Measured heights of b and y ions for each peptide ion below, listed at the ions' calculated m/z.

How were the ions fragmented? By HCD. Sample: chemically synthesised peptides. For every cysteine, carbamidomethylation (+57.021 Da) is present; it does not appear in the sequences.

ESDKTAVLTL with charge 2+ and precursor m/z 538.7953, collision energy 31
132.1019(44)(y1) 217.0819(4)(b2) 233.1496(100)(y2) 460.2038(7)(b4)
473.2480(8)(b9(2+)) 561.2515(8)(b5) 632.2886(16)(b6) 731.3570(46)(b7)
844.4411(31)(b8) 945.4888(10)(b9)

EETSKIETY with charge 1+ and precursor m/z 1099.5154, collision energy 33
259.0925(26)(b2) 283.1288(4)(y2) 360.1401(19)(b3) 447.1722(22)(b4)
575.2672(29)(b5) 653.3505(19)(y5) 688.3512(100)(b6) 740.3825(8)(y6)
817.3938(50)(b7) 841.4302(7)(y7) 918.4415(13)(b8)

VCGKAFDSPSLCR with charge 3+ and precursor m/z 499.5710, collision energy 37
175.1190(22)(y1) 260.1064(15)(b2) 316.6629(35)(y5(2+)) 317.1278(2)(b3)
335.1496(16)(y2) 433.1973(2)(b8(2+)) 445.2228(3)(b4) 448.2337(27)(y3)
516.2599(7)(b5) 535.2657(90)(y4) 581.7817(2)(b11(2+)) 590.7926(5)(y10(2+))
619.3033(4)(y11(2+)) 632.3185(100)(y5) 663.3283(7)(b6) 699.3187(10)(y12(2+))
719.3505(69)(y6) 778.3552(4)(b7) 834.3774(28)(y7) 865.3873(3)(b8)
981.4459(31)(y8) 1052.4829(39)(y9)

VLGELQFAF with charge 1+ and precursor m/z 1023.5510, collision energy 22
237.1234(1)(y2) 384.1918(3)(y3) 399.2238(9)(b4) 512.2504(20)(y4)
512.3079(9)(b5) 625.3344(12)(y5) 640.3665(53)(b6) 754.3770(1)(y6)
787.4349(84)(b7) 811.3985(12)(y7) 858.4720(100)(b8) 924.4825(2)(y8)

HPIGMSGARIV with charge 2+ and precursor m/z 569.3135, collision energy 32
235.1190(54)(b2) 348.2030(5)(b3) 454.2320(3)(b9(2+)) 500.7841(25)(y10(2+))
510.7740(18)(b10(2+)) 515.3300(5)(y5) 602.3621(15)(y6) 733.4025(7)(y7)
790.4240(100)(y8) 903.5081(59)(y9) 1000.5608(71)(y10)